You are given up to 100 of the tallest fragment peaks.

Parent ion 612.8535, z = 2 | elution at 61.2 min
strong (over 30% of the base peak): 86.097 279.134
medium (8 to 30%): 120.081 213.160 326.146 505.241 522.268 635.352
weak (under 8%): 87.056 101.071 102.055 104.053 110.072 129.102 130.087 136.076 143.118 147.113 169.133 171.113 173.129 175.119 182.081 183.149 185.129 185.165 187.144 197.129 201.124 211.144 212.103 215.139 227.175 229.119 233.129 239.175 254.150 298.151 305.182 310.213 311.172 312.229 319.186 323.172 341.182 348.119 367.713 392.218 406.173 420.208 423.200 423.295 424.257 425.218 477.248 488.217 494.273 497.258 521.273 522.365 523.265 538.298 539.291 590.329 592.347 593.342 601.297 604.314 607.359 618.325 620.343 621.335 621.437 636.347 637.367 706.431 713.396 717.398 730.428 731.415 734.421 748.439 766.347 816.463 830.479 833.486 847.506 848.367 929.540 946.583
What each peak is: 279.134: y2, 86.097: Imm-L/I, 326.146: int. PNN, 522.268: int. PNNPV, 213.160: b2, 635.352: int. PNNPVI, 136.076: Imm-Y, 637.367: b6, 185.165: a2, 734.421: b7, 310.213: int. PVI, 212.103: int. PN, 833.486: b8, 197.129: int. VP, 392.218: y3, 425.218: int. VPNN, 717.398: b7-NH3, 423.200: int. PNNP, 636.347: int. PNNPVI isotope, 169.133: int. VP-CO, 620.343: b6-NH3, 182.081: y1, 311.172: int. VPN, 816.463: b8-NH3, 312.229: b3, 211.144: int. IP, 523.265: int. PNNPV isotope, 183.149: int. IP-CO, 706.431: a7, 87.056: Imm-N, 424.257: int. NPVI, 929.540: b9-NH3
Candidate peptides: {"LVVPNNPVIPY": "high"}
Molecular formula: C59H93N13O15
Calculated mass: 1223.6914 Da
Precursor mass error: +0.8 ppm
Intensity explained: 67%
Protein's organism: Photorhabdus laumondii
Precursor neutral mass: 1223.692 Da

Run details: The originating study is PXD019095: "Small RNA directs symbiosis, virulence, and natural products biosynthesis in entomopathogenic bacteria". The biological source of the sample is Photorhabdus laumondii. The study examines how the Hfq-dependent small RNA ArcZ controls specialized metabolite production in entomopathogenic bacteria by base-pairing with the mRNA of the repressor HexA. Label-free proteomics of bacterial cell pellets was used alongside transcriptomics to describe the regulon. Proteins were cut into peptides with trypsin. Acquired on Q Exactive.